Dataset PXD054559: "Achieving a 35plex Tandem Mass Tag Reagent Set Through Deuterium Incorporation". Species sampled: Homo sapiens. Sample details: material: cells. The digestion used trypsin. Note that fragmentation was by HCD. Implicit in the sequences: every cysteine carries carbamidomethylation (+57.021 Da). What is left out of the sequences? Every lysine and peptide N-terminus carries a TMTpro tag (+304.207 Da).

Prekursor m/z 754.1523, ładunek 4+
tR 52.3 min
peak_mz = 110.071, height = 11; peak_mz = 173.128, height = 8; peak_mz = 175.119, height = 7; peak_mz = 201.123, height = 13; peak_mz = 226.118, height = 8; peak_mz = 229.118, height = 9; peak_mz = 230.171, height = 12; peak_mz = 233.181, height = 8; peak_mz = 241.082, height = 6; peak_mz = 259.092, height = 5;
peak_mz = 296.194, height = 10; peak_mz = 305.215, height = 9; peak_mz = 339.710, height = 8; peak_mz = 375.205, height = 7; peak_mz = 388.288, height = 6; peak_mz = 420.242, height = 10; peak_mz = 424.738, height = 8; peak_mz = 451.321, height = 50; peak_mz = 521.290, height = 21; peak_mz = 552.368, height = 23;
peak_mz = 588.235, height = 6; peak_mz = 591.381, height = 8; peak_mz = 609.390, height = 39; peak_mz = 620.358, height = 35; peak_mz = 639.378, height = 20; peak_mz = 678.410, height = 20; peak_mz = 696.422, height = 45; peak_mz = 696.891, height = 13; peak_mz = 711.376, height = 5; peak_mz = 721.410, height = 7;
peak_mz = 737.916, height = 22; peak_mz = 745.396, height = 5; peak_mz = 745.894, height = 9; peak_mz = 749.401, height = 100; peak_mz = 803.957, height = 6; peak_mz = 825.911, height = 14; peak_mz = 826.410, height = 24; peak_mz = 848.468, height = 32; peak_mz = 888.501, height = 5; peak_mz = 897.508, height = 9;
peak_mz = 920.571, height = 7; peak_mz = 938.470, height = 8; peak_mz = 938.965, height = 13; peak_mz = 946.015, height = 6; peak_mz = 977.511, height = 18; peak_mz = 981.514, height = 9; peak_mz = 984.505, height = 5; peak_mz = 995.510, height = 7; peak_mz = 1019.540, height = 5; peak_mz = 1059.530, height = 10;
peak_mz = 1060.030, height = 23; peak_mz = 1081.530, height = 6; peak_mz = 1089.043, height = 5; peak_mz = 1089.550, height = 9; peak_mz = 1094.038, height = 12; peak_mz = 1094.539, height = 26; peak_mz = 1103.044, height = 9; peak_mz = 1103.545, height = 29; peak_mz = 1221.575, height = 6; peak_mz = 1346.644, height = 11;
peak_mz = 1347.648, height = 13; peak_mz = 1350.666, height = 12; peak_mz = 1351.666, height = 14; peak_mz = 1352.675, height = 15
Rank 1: DTVEVEEDSVSRPQLESLSGTK [secure]
Modified residues: only the fixed ones; Elemental formula: C115[13C]14H215N29[15N]4O48; Monoisotopic mass: 3012.5748 Da; Share of listed intensity explained: 68%; Bond coverage: 16 of 21; Protein match: Probable helicase senataxin (SETX, Q7Z333); Organism: Homo sapiens; Neutral mass: 3012.580 Da; Order not fixed by the main ion series: E7-D8, S9-V10, S11-R12, P13-Q14, L15-E16
Assigned peaks:
peak_mz = 110.071, height = 11, id = ?; peak_mz = 173.128, height = 8, id = internal-TV-CO; peak_mz = 175.119, height = 7, id = ?; peak_mz = 201.123, height = 13, id = internal-TV; peak_mz = 226.118, height = 8, id = internal-PQ; peak_mz = 229.118, height = 9, id = internal-VE; peak_mz = 230.171, height = 12, id = ?; peak_mz = 233.181, height = 8, id = ?; peak_mz = 241.082, height = 6, id = internal-EE-H2O; peak_mz = 259.092, height = 5, id = internal-EE;
peak_mz = 296.194, height = 10, id = y3-H2O^2+; peak_mz = 305.215, height = 9, id = cleaved tag; peak_mz = 339.710, height = 8, id = y4-H2O^2+; peak_mz = 375.205, height = 7, id = ?; peak_mz = 388.288, height = 6, id = ?; peak_mz = 420.242, height = 10, id = b1; peak_mz = 424.738, height = 8, id = ?; peak_mz = 451.321, height = 50, id = y1; peak_mz = 521.290, height = 21, id = b2; peak_mz = 552.368, height = 23, id = y2;
peak_mz = 588.235, height = 6, id = ?; peak_mz = 591.381, height = 8, id = y3-H2O; peak_mz = 609.390, height = 39, id = y3; peak_mz = 620.358, height = 35, id = b3; peak_mz = 639.378, height = 20, id = ?; peak_mz = 678.410, height = 20, id = y4-H2O; peak_mz = 696.422, height = 45, id = y4; peak_mz = 696.891, height = 13, id = ?; peak_mz = 711.376, height = 5, id = ?; peak_mz = 721.410, height = 7, id = a4;
peak_mz = 737.916, height = 22, id = ?; peak_mz = 745.396, height = 5, id = ?; peak_mz = 745.894, height = 9, id = ?; peak_mz = 749.401, height = 100, id = b4; peak_mz = 803.957, height = 6, id = y12^2+; peak_mz = 825.911, height = 14, id = b12^2+; peak_mz = 826.410, height = 24, id = b12^2+ iso1; peak_mz = 848.468, height = 32, id = b5; peak_mz = 888.501, height = 5, id = y14-NH3^2+; peak_mz = 897.508, height = 9, id = ?;
peak_mz = 920.571, height = 7, id = ?; peak_mz = 938.470, height = 8, id = b14^2+; peak_mz = 938.965, height = 13, id = b14^2+ iso1; peak_mz = 946.015, height = 6, id = y15-NH3^2+; peak_mz = 977.511, height = 18, id = b6; peak_mz = 981.514, height = 9, id = ?; peak_mz = 984.505, height = 5, id = ?; peak_mz = 995.510, height = 7, id = ?; peak_mz = 1019.540, height = 5, id = ?; peak_mz = 1059.530, height = 10, id = b16^2+;
peak_mz = 1060.030, height = 23, id = b16^2+ iso1; peak_mz = 1081.530, height = 6, id = ?; peak_mz = 1089.043, height = 5, id = ?; peak_mz = 1089.550, height = 9, id = ?; peak_mz = 1094.038, height = 12, id = b17-H2O^2+; peak_mz = 1094.539, height = 26, id = b17-NH3^2+; peak_mz = 1103.044, height = 9, id = b17^2+; peak_mz = 1103.545, height = 29, id = ?; peak_mz = 1221.575, height = 6, id = b8; peak_mz = 1346.644, height = 11, id = ?;
peak_mz = 1347.648, height = 13, id = ?; peak_mz = 1350.666, height = 12, id = ?; peak_mz = 1351.666, height = 14, id = ?; peak_mz = 1352.675, height = 15, id = ?